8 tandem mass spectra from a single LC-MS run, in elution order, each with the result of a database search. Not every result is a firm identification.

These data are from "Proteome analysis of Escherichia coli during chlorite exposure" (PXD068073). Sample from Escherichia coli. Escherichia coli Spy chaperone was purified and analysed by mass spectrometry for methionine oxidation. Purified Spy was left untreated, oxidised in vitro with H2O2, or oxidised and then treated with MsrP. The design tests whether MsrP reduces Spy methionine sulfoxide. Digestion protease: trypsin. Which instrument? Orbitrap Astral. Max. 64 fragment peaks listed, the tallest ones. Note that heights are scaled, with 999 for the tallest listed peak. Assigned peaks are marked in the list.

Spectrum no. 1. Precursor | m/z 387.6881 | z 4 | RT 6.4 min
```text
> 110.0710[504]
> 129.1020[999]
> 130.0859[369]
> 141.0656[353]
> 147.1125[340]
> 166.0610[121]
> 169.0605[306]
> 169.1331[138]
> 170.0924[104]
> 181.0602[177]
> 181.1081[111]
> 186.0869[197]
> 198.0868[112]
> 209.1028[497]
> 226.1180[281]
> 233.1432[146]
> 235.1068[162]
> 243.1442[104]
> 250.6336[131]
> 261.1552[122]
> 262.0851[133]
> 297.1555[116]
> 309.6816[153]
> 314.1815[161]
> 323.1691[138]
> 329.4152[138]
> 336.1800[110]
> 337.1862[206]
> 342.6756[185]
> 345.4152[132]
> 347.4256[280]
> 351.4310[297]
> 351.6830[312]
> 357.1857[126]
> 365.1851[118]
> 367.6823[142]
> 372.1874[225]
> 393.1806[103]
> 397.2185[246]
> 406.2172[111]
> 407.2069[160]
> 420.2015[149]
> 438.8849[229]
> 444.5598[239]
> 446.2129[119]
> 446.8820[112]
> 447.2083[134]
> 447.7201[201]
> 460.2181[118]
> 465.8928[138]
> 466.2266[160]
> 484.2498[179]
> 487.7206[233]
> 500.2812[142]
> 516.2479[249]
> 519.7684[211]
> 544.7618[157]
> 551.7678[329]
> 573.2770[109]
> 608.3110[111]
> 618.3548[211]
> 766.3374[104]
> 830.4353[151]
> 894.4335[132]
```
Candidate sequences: none found

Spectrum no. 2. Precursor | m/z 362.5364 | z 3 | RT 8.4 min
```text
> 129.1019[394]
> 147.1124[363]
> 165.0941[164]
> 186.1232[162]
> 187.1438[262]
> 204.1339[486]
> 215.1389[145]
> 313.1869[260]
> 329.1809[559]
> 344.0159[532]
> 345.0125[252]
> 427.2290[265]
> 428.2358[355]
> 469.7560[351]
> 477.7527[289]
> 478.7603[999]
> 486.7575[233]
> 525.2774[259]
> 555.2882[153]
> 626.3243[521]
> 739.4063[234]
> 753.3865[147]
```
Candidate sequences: none found

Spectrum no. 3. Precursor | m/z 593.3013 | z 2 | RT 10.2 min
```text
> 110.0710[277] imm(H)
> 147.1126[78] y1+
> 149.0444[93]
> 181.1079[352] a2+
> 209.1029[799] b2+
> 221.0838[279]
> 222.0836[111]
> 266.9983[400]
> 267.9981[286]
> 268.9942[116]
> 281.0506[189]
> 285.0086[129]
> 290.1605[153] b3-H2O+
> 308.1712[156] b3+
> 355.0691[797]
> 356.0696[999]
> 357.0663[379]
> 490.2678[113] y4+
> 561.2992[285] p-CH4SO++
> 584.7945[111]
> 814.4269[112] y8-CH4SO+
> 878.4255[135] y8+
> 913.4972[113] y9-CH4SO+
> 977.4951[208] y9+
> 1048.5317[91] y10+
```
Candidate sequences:
1) HAVTEASPM[Oxidation]VK, 99%

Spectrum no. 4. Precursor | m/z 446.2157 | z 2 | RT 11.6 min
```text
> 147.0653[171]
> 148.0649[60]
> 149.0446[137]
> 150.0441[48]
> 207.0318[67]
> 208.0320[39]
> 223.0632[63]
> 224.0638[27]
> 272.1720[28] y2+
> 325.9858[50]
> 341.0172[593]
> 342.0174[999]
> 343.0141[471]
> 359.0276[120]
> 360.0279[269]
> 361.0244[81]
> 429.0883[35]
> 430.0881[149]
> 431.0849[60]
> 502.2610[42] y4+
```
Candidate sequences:
1) M[Oxidation]EITEPR, 90%

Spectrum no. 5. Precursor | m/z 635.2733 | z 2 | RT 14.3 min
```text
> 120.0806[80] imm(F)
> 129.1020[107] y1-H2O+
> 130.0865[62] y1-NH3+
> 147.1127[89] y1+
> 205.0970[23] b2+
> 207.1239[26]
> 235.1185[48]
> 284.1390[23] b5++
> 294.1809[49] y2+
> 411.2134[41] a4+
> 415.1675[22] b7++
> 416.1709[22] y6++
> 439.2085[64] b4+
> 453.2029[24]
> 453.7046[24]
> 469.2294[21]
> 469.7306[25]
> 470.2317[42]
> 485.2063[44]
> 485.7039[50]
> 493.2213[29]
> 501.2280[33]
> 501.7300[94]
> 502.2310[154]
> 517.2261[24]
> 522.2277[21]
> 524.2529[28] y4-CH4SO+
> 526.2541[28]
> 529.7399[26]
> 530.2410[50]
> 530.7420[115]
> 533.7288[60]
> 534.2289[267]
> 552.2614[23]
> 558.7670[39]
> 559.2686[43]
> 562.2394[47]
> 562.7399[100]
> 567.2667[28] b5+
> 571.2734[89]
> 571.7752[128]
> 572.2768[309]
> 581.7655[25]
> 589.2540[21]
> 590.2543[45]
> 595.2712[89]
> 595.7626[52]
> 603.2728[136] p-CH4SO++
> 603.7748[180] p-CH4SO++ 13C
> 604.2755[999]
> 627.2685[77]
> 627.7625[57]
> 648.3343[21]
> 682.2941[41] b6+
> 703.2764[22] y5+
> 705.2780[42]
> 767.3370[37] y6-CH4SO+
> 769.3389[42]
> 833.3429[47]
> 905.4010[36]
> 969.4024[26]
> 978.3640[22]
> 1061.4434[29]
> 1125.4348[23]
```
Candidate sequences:
1) FGPHQDM[Oxidation]M[Oxidation]FK, 90%

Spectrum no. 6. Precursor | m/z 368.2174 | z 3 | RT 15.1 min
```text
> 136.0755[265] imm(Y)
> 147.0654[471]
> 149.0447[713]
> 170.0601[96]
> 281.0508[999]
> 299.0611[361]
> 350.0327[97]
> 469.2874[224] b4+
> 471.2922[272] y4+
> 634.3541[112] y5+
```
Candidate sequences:
1) RQLAYPINK, 90%

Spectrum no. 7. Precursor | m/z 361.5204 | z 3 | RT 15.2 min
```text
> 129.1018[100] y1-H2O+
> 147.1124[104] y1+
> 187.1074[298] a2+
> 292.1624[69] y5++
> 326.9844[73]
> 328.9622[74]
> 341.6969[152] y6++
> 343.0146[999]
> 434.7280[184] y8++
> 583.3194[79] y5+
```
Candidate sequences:
1) DVADVHDIAK, 90%

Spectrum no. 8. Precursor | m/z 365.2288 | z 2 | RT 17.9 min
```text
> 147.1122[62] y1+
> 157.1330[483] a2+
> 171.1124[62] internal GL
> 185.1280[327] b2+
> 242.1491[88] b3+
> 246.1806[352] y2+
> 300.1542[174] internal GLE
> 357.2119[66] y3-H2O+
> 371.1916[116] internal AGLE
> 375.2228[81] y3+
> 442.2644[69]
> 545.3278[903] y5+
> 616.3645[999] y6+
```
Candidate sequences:
1) IAGLEVK, 99%